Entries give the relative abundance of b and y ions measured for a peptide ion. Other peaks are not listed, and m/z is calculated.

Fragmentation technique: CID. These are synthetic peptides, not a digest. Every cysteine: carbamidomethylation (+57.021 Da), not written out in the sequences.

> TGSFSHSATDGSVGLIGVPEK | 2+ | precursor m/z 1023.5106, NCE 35
373.208 65 [y3]
472.277 4 [y4]
496.209 1 [b10^2]
524.720 2 [b11^2]
528.308 2 [y11^2]
529.298 27 [y5]
568.236 2 [b12^2]
617.268 10 [b6]
636.346 3 [y13^2]
642.382 21 [y6]
646.281 2 [b14^2]
671.864 1 [y14^2]
702.823 3 [b15^2]
704.300 12 [b7]
715.380 1 [y15^2]
755.466 5 [y7]
775.337 21 [b8]
783.910 9 [y16^2]
787.876 4 [b17^2]
812.488 28 [y8]
827.426 5 [y17^2]
837.410 2 [b18^2]
876.385 13 [b9]
900.960 5 [y18^2]
911.556 7 [y9]
944.476 6 [y19^2]
950.458 4 [b20^2]
972.987 2 [y20^2]
991.412 100 [b10]
998.588 6 [y10]
1048.433 4 [b11]
1055.609 65 [y11]
1135.465 7 [b12]
1170.636 14 [y12]
1234.533 13 [b13]
1271.684 26 [y13]
1291.555 7 [b14]
1342.721 27 [y14]
1404.639 21 [b15]
1429.753 31 [y15]
1517.723 31 [b16]
1566.812 6 [y16]
1574.745 7 [b17]
1653.844 4 [y17]
1673.813 87 [b18]
1899.908 1 [b20]

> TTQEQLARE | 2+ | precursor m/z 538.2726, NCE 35
203.103 9 [b2]
304.162 51 [y2]
331.161 4 [b3]
373.196 3 [y6^2]
375.199 43 [y3]
437.225 59 [y7^2]
460.204 13 [b4]
464.746 100 [b8^2]
487.749 5 [y8^2]
488.283 34 [y4]
588.262 12 [b5]
616.341 26 [y5]
701.346 16 [b6]
745.384 36 [y6]
772.384 21 [b7]
873.442 34 [y7]
928.485 17 [b8]

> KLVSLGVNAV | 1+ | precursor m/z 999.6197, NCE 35
341.255 4 [b3]
428.287 4 [b4]
459.256 3 [y5]
541.371 29 [b5]
572.340 7 [y6]
598.392 15 [b6]
659.372 17 [y7]
697.461 88 [b7]
758.441 7 [y8]
811.504 46 [b8]
871.525 5 [y9]
882.541 100 [b9]

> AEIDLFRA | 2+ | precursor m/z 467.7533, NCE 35
201.087 52 [b2]
246.156 12 [y2]
314.171 18 [b3]
367.713 26 [y6^2]
393.224 40 [y3]
423.229 80 [b7^2]
429.198 14 [b4]
432.235 7 [y7^2]
506.309 16 [y4]
542.282 24 [b5]
621.336 62 [y5]
689.350 7 [b6]
734.420 100 [y6]
845.452 2 [b7]

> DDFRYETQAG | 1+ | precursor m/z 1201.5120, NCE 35
826.337 2 [b6]
927.384 2 [b7]
971.458 100 [y8]
1086.485 14 [y9]
1126.480 1 [b9]

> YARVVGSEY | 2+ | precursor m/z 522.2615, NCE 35
182.081 39 [y1]
235.108 4 [b2]
311.124 12 [y2]
367.203 2 [b7^2]
391.209 7 [b3]
398.156 7 [y3]
431.725 61 [b8^2]
440.730 48 [y8^2]
455.177 27 [y4]
490.277 30 [b4]
554.246 11 [y5]
589.346 72 [b5]
646.367 16 [b6]
653.314 5 [y6]
733.399 36 [b7]
809.415 11 [y7]
862.442 100 [b8]
880.452 2 [y8]

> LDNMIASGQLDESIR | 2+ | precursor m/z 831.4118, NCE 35
288.203 1 [y2]
343.161 6 [b3]
375.235 7 [y3]
430.727 2 [y7^2]
474.202 12 [b4]
504.278 10 [y4]
587.286 17 [b5]
619.305 17 [y5]
658.323 9 [b6]
717.356 3 [y13^2]
732.389 16 [y6]
745.355 5 [b7]
802.376 2 [b8]
860.447 11 [y7]
917.469 47 [y8]
930.435 6 [b9]
1004.501 64 [y9]
1043.519 9 [b10]
1075.538 100 [y10]
1158.546 6 [b11]
1188.622 24 [y11]
1287.589 6 [b12]
1319.662 3 [y12]
1374.621 2 [b13]
1487.705 3 [b14]

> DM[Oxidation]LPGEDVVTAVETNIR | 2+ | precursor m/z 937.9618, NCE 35
263.070 1 [b2]
376.154 8 [b3]
402.246 1 [y3]
452.248 1 [y8^2]
473.206 1 [b4]
503.294 9 [y4]
530.228 2 [b5]
632.336 47 [y5]
659.271 5 [b6]
731.405 25 [y6]
750.389 100 [y14^2]
774.297 5 [b7]
802.442 22 [y7]
806.931 39 [y15^2]
873.366 14 [b8]
880.448 2 [y16^2]
903.489 47 [y8]
972.434 22 [b9]
1002.558 24 [y9]
1073.482 8 [b10]
1101.626 10 [y10]
1144.519 14 [b11]
1216.653 12 [y11]
1243.588 29 [b12]
1345.696 4 [y12]
1372.630 8 [b13]
1402.717 3 [y13]
1473.678 2 [b14]
1499.770 33 [y14]
1587.721 2 [b15]
1612.854 2 [y15]
1700.805 3 [b16]

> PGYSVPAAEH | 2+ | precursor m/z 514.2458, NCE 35
155.081 6 [b2]
156.077 18 [y1]
285.119 5 [y2]
312.161 2 [y6^2]
318.145 19 [b3]
355.677 2 [y7^2]
356.156 8 [y3]
405.177 9 [b4]
427.194 8 [y4]
437.209 5 [y8^2]
465.719 3 [y9^2]
504.245 65 [b5]
524.246 100 [y5]
601.298 3 [b6]
623.315 20 [y6]
672.335 4 [b7]
710.347 26 [y7]
743.372 3 [b8]
872.415 33 [b9]
873.410 28 [y8]
930.432 13 [y9]

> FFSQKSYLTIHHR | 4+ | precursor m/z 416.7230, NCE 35
175.119 2 [y1]
225.122 2 [y3^2]
295.144 8 [b2]
312.178 2 [y2]
332.188 1 [y5^2]
342.854 2 [y8^3]
382.176 1 [b3]
385.552 1 [y9^3]
388.730 5 [y6^2]
449.237 2 [y3]
451.571 12 [b11^3]
457.249 100 [y11^3]
470.262 3 [y7^2]
501.258 1 [b8^2]
506.272 37 [y12^3]
510.235 2 [b4]
513.778 7 [y8^2]
577.825 3 [y9^2]

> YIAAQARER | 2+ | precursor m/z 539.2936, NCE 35
175.119 33 [y1]
277.155 52 [b2]
304.162 17 [y2]
330.183 7 [y5^2]
348.192 31 [b3]
365.701 17 [y6^2]
387.716 3 [b7^2]
401.220 69 [y7^2]
419.229 7 [b4]
452.238 2 [b8^2]
457.762 28 [y8^2]
460.263 9 [y3]
531.300 72 [y4]
618.325 3 [b6]
659.358 16 [y5]
730.395 19 [y6]
774.426 19 [b7]
801.433 50 [y7]
903.468 100 [b8]